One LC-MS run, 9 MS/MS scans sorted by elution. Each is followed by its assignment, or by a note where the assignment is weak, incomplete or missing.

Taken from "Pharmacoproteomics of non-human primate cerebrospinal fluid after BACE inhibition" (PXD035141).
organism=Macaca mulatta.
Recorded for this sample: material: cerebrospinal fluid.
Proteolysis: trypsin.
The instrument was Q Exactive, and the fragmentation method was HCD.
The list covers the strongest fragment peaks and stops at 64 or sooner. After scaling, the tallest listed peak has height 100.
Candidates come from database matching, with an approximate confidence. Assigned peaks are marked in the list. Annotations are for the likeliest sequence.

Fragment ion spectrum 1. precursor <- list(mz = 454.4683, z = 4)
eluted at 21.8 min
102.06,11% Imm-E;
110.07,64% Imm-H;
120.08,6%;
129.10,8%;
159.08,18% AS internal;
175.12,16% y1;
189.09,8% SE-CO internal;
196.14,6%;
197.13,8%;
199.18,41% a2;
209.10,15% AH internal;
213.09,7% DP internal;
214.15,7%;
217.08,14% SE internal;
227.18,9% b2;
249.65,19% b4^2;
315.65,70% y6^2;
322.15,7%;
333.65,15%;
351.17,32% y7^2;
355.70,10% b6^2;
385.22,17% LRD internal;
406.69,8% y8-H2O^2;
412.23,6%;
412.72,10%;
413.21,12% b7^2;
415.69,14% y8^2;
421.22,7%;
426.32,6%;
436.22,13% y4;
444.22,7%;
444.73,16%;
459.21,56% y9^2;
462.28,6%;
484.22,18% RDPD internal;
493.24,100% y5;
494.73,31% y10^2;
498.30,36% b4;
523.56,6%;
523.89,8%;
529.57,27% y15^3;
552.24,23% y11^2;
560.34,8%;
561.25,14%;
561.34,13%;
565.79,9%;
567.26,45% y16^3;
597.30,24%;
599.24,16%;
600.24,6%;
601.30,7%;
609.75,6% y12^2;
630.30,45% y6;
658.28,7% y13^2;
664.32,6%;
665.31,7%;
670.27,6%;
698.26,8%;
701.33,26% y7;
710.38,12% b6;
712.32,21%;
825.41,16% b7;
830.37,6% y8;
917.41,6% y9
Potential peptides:
1) LLRDPDDASEAHGSSSR picked at isotope +2 - 99%

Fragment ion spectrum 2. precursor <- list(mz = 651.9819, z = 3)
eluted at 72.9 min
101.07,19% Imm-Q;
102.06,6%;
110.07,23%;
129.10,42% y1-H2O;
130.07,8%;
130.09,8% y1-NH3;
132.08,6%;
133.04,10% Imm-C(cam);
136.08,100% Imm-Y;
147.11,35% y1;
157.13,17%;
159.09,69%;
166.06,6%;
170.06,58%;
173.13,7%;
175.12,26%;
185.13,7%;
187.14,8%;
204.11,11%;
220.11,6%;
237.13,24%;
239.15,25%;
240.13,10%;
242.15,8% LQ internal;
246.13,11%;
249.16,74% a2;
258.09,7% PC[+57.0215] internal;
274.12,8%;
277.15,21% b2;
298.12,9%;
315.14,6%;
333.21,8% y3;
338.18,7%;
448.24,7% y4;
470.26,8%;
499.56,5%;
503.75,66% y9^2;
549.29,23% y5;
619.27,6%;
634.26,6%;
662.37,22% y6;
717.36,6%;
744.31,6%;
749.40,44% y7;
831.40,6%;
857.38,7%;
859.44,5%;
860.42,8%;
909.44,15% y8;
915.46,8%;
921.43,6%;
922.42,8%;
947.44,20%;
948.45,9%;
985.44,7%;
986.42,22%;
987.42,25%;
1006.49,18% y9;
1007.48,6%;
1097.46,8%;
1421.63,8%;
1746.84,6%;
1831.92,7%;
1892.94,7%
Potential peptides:
1) YLQKPDDSPC[+57.0215]SITDSVK picked at isotope +1 - 99%

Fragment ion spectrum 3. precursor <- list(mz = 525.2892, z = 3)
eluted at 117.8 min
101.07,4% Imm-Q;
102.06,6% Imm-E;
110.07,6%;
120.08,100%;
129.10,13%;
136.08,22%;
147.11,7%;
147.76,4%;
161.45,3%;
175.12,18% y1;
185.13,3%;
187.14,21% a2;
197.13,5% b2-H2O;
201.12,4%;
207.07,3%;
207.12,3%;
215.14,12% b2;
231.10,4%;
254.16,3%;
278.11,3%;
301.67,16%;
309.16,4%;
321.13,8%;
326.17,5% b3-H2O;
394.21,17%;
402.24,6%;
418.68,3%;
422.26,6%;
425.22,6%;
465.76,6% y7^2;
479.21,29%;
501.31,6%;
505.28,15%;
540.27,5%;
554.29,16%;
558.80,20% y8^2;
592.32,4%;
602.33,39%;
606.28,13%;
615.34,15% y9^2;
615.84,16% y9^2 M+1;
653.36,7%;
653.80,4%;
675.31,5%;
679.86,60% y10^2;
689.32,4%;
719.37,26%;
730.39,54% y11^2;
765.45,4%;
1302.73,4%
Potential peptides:
1) ITEIWQELTQRR picked at isotope +1 - 99%

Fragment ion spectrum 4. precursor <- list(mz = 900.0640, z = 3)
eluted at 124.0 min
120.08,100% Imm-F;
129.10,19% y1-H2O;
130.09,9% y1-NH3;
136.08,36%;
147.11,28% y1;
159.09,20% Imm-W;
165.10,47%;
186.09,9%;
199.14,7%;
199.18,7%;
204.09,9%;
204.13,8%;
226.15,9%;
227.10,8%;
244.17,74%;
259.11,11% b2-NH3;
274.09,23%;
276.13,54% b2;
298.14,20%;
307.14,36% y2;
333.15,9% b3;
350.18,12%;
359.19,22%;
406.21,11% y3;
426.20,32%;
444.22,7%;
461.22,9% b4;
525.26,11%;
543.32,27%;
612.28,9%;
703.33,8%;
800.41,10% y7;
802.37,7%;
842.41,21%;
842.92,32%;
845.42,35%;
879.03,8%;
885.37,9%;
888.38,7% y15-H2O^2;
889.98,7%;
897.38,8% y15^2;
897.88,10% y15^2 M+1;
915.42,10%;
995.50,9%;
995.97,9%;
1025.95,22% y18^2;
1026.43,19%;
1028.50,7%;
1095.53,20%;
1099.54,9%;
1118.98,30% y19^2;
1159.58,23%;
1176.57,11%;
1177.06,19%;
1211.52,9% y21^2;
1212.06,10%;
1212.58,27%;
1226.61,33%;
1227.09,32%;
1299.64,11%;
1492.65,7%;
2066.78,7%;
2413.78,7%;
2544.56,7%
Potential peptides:
1) FQGQWGTVC[+57.0215]DDNFNIDHASVVC[+57.0215]K picked at isotope +1 - 90%

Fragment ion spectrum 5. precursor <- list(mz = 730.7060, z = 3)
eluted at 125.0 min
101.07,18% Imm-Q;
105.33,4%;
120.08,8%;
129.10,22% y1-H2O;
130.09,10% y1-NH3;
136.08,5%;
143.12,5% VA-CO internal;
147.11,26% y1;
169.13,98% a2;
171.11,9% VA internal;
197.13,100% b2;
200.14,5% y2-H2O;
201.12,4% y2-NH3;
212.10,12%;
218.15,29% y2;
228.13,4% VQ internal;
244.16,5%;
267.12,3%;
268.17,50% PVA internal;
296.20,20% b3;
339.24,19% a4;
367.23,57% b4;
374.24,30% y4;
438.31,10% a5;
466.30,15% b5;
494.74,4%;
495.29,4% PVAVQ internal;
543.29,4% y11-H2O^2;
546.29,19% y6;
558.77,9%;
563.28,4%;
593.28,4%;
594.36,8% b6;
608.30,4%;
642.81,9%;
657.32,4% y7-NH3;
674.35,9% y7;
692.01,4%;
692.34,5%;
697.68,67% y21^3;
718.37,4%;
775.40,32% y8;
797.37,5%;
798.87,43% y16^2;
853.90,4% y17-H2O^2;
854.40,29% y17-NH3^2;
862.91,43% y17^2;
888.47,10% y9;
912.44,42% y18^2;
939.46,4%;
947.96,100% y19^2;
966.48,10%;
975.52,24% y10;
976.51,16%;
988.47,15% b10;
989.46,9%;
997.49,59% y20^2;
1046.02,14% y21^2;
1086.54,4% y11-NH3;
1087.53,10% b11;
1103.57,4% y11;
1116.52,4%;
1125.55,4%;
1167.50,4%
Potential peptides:
1) VPVAVQGEDAVQSLTQGDGVAK, carrying a sodium ion in place of a proton (+21.982 Da) at an undetermined site - 90%

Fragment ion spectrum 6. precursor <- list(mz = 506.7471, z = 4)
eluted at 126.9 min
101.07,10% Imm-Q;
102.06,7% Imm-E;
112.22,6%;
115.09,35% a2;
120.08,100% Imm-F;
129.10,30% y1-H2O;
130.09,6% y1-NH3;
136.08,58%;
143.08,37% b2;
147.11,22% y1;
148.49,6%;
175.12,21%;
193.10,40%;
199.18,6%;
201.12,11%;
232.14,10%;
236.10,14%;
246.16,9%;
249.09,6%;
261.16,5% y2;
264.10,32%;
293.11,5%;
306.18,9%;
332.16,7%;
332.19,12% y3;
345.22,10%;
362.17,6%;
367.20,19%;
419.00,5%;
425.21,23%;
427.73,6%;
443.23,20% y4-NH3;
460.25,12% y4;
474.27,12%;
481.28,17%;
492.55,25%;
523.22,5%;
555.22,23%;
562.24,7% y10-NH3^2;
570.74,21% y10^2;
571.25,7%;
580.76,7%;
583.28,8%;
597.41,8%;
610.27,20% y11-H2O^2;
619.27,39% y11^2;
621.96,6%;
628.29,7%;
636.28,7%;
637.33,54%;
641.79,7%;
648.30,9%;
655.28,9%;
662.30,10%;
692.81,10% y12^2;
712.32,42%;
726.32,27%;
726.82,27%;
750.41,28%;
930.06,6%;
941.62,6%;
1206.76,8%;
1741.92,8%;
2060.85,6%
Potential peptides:
1) AAPSVTLFPPSSEELQANK with a calcium ion in place of two protons (+37.947 Da) (unlocalised) - 40%

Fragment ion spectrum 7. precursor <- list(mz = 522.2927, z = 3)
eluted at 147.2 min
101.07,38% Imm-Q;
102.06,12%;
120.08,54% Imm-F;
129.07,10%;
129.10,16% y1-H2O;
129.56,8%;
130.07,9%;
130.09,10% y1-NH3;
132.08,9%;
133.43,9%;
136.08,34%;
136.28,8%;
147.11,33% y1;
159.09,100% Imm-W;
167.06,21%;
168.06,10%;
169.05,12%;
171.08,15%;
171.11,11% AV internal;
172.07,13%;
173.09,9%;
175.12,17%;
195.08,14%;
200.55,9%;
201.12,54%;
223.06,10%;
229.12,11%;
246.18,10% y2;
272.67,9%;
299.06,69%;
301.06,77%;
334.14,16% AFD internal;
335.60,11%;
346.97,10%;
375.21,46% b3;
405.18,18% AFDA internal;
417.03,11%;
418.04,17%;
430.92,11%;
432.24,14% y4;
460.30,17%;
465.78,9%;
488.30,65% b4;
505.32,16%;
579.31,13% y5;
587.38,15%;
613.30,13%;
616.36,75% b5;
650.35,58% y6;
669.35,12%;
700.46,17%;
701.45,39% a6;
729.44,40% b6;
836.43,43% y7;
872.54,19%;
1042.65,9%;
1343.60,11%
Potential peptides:
1) RAFIQLWAFDAVK - 99%

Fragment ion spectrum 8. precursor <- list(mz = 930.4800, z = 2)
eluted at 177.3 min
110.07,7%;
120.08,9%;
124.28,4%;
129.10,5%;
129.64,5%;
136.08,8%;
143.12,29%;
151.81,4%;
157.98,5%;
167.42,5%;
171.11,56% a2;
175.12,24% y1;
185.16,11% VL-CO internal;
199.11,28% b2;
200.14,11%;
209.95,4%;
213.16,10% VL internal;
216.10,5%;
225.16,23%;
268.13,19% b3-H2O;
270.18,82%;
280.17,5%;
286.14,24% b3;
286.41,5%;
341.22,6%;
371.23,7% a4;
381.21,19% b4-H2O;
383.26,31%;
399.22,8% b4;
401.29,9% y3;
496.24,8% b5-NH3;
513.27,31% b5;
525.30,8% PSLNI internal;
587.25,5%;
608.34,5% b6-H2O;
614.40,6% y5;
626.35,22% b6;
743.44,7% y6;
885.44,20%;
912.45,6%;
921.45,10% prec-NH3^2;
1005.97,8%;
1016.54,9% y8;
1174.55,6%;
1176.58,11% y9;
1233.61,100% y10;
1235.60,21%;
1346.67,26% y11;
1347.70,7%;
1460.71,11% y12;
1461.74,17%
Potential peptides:
1) TPSLNIGC[+57.0215]C[+57.0215]IENVLLR picked at isotope +1 - 99%

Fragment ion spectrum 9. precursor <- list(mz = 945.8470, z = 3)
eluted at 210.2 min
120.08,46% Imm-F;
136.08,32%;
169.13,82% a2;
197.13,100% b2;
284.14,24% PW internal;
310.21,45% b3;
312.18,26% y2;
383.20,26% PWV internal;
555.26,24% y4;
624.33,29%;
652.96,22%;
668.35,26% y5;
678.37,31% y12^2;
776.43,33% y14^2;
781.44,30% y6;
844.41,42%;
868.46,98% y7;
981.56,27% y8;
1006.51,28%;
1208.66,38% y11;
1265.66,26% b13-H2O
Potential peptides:
1) VPIPWVSGTSASTPVFGGLLSLINEHR picked at isotope +1 - 90%